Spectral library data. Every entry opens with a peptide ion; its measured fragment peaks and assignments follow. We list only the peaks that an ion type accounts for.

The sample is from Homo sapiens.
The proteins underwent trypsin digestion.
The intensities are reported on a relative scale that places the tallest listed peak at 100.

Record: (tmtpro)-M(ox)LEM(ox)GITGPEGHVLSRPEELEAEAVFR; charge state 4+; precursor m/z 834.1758
102.0554/42 E immonium
110.0716/74 H immonium
120.0810/29 F immonium
155.0815/18 int GP
158.0926/16 y1-NH3
175.1190/80 y1
195.0865/31 int GH
199.1079/18 int PE-CO
205.0641/27 int M(ox)G
215.1392/19 int IT
227.1043/30 int PE
237.1348/16 int HV
259.0747/14 int EM(ox)-H2O
277.0854/22 int EM(ox)
284.1241/20 int GPE
305.1606/25 y2-NH3
305.2144/23 whole tag
452.2499/96 b1
501.3347/25 b2-CH4SO
537.3383/14 a2
565.3343/66 b2
630.3779/52 b3-CH4SO
692.3730/36 y6
694.3773/100 b3
777.4128/49 b4-CH4SO
841.4110/72 b4
898.4335/68 b5
934.4984/19 y8
941.4948/20 y16²⁺
970.0043/42 y17²⁺
1048.5641/14 b7-CH4SO
1063.5377/15 y9
1083.0525/34 y19²⁺
1111.5651/43 y20²⁺
1162.0881/54 y21²⁺
1532.7721/20 y13
1645.8547/49 y14
1744.9250/49 y15
2306.1477/17 y21-NH3
Match confidence: 99%

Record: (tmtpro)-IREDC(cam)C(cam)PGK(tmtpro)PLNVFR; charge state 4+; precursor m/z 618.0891
112.0873/15 R-NH3 immonium
120.0810/31 F immonium
157.1084/6 y1-H2O
158.0924/18 y1-NH3
175.1190/100 y1
183.1492/19 int PL-CO
186.1237/8 int NV-CO
211.1441/15 int PL
214.1185/6 int NV
305.1609/16 y2-NH3
305.2144/20 whole tag
325.1870/35 int PLN
390.3036/6 a1
418.2984/17 b1
421.2558/8 y3
424.2554/12 int PLNV
518.2722/8 y4-NH3
535.2986/11 y4
557.3734/9 b2-NH3
574.3997/8 b2
587.3842/10 int PGK(tmtpro)
648.3825/6 y5
675.4473/5 a3
686.4153/7 b3-NH3
728.4088/8 y6-NH3
745.4358/61 y6
801.4432/10 b4-NH3
818.4691/70 b4
978.4995/8 b5
1110.5369/17 a6
1138.5306/10 b6
1235.1720/12 parent²⁺
1331.8119/19 y9
1696.9104/8 a9
1724.9082/23 b9
2049.0876/9 b12
Match confidence: 99%

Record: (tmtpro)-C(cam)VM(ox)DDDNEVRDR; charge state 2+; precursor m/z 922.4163
112.0873/8 R-NH3 immonium
158.0923/6 y1-NH3
175.1189/100 y1
272.1352/6 y2-H2O
290.1458/20 y2
305.2145/17 whole tag
371.2042/9 int VRD
437.2499/13 a1
465.2449/49 b1
527.3046/15 y4-H2O
528.2863/5 y4-NH3
536.3187/59 a2
545.3159/8 y4
564.3134/24 b2
647.3508/9 b3-CH4SO
762.3750/33 b4-CH4SO
770.3901/26 y6-H2O
788.4009/25 y6
826.3774/9 b4
835.3621/5 b11²⁺
877.4046/30 b5-CH4SO
885.4178/22 y7-H2O
903.4274/19 y7
992.4305/27 b6-CH4SO
1000.4438/14 y8-H2O
1018.4553/14 y8
1056.4243/5 b6
1235.5156/9 b8-CH4SO
1605.7117/63 b11-CH4SO
Match confidence: 99%